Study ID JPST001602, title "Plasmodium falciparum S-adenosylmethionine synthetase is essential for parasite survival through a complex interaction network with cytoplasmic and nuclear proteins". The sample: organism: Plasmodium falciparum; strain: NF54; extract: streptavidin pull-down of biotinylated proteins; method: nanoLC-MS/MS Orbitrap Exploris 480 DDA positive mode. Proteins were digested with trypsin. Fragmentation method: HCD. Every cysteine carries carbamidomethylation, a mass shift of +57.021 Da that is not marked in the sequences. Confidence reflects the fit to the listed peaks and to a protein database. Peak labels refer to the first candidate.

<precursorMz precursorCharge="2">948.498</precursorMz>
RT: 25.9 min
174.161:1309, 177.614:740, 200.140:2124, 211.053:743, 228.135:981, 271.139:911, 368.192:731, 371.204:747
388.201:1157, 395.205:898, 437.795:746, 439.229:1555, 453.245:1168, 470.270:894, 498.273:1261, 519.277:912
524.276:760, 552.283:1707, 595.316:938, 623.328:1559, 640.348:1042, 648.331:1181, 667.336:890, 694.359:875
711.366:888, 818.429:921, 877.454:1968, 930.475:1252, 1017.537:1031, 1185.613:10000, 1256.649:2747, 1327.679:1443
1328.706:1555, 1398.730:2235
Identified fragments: y13 = 1185.613, y14 = 1256.649, y16 = 1398.730, a2 = 200.140, b7-NH3 = 552.283, internal PAGAAA = 439.229, y15 = 1327.679, b6 = 498.273, y6 = 648.331, b8 = 640.348, y11 = 1017.537, b2 = 228.135, y8 = 818.429, y5 = 519.277, internal GGGV = 271.139, a6 = 470.270, b9 = 711.366, b9-NH3 = 694.359, internal PAGAA = 368.192
Possible peptides:
* NIGGGVAAAPAGAAAVETAEAK, 90%
Mods: none; Calculated mass: 1894.9749 Da; Backbone bonds with an ion: 9 of 21; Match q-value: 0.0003; Order taken from the database: N1-I2, G3-V6, P10-A11, G12-A14, A15-V16, T18-K22